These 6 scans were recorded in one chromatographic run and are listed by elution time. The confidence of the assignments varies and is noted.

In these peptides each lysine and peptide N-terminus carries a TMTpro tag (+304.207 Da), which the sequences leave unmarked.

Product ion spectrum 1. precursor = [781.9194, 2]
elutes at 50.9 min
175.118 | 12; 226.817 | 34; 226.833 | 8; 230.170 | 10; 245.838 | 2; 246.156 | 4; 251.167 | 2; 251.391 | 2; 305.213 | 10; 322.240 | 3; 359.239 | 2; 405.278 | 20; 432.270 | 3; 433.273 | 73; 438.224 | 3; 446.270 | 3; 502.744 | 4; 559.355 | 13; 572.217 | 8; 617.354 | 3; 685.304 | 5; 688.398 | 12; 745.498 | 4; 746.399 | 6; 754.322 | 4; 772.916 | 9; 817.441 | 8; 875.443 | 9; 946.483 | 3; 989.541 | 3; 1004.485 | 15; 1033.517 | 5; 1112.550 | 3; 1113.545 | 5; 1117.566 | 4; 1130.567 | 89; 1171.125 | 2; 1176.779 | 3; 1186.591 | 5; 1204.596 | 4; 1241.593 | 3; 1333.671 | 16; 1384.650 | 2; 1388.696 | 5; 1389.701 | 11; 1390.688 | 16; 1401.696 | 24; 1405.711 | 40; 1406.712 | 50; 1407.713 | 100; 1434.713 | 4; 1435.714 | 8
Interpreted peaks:
y_1 +R: 175.118
y_2 +A: 246.156
y_3 +I: 359.239
y_4 +S: 446.270
y_5 +L: 559.355
y_6 +E: 688.398
y_7 +E: 817.441
y_8 +Q(deam): 946.483
y_9 +S: 1033.517
y_10 +P: 1130.567
b_1 +Q: 433.273
b_3 +PS: 617.354
b_4 +Q(deam): 746.399
b_5 +E: 875.443
b_6 +E: 1004.485
b_7 +L: 1117.566
b_8 +S: 1204.596
y_10-18: 1112.550
y_10-17: 1113.545
b_8-18: 1186.591
a_1: 405.278
precursor-18(2+): 772.916
int PSQ(deam)EE: 572.217
int PSQ(deam)EEL: 685.304
intact tag: 305.213
Peptide call: QPSQ(deam)EELSIAR
ID confidence: 99%
Calculated mass: 1561.8272 Da; Intensity explained: 47%; Backbone bonds with an ion: 10 of 10

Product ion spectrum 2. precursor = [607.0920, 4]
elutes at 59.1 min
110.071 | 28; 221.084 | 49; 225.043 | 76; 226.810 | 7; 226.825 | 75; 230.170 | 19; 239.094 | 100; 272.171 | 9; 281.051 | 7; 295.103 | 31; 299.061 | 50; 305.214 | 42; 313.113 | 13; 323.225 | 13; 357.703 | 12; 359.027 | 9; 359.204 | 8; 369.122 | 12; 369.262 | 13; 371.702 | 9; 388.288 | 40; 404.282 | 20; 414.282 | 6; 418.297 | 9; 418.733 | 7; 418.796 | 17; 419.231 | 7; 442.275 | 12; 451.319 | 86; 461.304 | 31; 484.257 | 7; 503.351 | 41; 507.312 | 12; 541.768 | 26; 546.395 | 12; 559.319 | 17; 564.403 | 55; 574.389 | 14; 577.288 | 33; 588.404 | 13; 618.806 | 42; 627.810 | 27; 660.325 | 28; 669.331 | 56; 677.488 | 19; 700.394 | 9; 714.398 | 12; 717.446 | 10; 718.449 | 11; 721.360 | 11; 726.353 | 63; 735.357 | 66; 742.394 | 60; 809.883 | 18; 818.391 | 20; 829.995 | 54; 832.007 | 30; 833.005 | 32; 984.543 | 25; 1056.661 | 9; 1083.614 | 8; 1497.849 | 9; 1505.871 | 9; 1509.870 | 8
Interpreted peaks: no ion series assigned
Peptide call: no peptide assigned

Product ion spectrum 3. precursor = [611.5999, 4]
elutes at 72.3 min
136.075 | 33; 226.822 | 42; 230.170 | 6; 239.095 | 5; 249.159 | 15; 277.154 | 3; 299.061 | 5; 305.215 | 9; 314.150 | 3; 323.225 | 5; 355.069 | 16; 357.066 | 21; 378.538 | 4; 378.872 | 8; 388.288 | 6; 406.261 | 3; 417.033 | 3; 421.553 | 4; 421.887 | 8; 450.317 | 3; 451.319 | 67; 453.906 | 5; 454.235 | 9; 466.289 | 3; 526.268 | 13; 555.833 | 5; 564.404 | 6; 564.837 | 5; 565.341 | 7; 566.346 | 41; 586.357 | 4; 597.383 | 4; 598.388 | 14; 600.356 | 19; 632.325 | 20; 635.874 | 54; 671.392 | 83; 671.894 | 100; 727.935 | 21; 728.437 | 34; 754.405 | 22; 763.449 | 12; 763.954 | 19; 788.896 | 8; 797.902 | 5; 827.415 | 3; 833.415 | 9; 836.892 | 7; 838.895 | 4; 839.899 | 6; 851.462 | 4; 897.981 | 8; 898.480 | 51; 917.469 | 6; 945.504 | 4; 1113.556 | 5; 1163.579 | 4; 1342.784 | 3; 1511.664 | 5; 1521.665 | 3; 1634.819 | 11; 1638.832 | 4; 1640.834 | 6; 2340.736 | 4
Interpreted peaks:
y_1 +K: 451.319
y_2 +D: 566.346
y_4 +GM: 754.405
y_5 +Y: 917.469
b_7(2+): 564.837
b_8(2+) +A: 600.356
b_9(2+) +A: 635.874
b_10(2+) +A: 671.392
b_11(2+) +L: 727.935
b_12(2+) +A: 763.449
b_7-18(2+): 555.833
imm. Y: 136.075
intact tag: 305.215
b_7(2+) M+1: 565.341
b_10(2+) M+1: 671.894
b_11(2+) M+1: 728.437
b_12(2+) M+1: 763.954
Peptide call: RIINEPTAAALAYGMDK isolated at M+1
ID confidence: 99%
Calculated mass: 2441.3598 Da; Intensity explained: 58%; Backbone bonds with an ion: 9 of 16

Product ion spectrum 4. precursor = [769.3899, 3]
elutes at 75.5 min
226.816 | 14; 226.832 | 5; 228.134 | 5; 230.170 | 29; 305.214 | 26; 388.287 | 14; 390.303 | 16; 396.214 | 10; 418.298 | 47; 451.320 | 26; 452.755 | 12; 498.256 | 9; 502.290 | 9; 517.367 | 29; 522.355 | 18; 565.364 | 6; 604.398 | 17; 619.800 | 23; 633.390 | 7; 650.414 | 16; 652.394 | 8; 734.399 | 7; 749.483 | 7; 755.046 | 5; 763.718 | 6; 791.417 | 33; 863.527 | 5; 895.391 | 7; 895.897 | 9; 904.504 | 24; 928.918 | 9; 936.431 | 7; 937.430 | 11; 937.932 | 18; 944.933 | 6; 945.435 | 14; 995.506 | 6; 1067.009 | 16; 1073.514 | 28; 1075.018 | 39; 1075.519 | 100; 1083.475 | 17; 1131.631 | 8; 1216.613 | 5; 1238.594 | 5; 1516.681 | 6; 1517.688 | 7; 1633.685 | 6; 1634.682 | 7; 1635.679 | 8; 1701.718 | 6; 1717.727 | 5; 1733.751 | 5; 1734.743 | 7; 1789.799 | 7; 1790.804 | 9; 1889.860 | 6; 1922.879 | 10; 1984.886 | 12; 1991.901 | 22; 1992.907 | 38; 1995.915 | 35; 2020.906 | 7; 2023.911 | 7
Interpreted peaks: no ion series assigned
Peptide call: no confident match

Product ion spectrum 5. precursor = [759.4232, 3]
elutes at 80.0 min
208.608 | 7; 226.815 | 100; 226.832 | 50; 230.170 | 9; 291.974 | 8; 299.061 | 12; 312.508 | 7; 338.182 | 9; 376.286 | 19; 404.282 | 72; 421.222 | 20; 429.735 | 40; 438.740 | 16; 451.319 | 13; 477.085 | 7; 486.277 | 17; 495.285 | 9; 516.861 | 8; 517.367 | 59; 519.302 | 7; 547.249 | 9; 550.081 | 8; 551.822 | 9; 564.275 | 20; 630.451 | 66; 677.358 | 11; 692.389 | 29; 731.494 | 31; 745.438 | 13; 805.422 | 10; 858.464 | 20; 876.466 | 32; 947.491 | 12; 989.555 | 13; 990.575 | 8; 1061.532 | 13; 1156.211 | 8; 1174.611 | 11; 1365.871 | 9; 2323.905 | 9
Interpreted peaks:
y_2 +YR: 338.182
y_4 +PE: 564.275
y_5 +I: 677.358
y_6 +Q: 805.422
y_7(2+) +A: 438.740
y_8 +A: 947.491
y_9 +N: 1061.532
y_10 +L: 1174.611
b_4: 692.389
b_6 +PS: 876.466
b_7 +L: 989.555
y_4-17: 547.249
y_7-18(2+): 429.735
b_6-18: 858.464
Peptide call: ATTNPSLILNAAQIPEYR
ID confidence: 99%
Calculated mass: 2275.2497 Da; Intensity explained: 29%; Backbone bonds with an ion: 11 of 17; Specificity: one end was not made by the enzyme

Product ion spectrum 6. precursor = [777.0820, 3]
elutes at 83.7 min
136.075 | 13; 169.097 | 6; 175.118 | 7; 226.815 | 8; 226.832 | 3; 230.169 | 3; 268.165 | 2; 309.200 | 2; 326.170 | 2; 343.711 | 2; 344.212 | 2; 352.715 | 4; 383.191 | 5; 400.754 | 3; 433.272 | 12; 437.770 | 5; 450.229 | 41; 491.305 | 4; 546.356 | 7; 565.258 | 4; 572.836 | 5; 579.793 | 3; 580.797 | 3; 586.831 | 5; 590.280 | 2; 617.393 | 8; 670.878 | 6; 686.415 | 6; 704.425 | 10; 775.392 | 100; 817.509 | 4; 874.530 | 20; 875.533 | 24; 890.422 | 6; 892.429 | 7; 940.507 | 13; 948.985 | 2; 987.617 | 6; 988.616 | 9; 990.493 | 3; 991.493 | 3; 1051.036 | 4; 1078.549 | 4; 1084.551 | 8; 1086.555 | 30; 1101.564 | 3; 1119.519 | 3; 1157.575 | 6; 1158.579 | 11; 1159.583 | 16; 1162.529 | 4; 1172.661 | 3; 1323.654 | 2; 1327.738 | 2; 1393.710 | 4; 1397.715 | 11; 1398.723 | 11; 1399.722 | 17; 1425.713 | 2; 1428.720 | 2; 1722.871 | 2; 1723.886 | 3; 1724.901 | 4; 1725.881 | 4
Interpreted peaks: no ion series assigned
Peptide call: unidentified

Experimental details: For digestion, trypsin was used. The peptides were measured on Orbitrap Fusion Lumos.